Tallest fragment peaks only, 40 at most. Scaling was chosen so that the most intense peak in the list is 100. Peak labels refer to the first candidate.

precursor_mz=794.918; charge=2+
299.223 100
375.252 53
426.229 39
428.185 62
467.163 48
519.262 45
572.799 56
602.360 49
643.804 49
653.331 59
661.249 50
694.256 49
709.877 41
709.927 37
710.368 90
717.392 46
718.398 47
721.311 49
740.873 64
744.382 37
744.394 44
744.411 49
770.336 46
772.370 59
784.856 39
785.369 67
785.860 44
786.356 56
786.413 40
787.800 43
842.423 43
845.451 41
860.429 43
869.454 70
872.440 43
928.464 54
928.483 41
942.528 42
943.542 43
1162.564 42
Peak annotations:
602.36,y5
717.39,y6
845.45,y7
709.88,y12++
744.39,b6
872.44,b7
928.48,y8-H2O
786.41,parent-NH3++
Top candidate: [Carbamidomethyl]-LKESQTQDNITVR [unlikely]

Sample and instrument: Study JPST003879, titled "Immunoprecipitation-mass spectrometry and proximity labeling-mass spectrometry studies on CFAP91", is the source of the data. The sample was sourced from Mus musculus. Sample details: method: nanoLC-MS/MS, timsTOF Pro. Proteins were proteolysed with trypsin.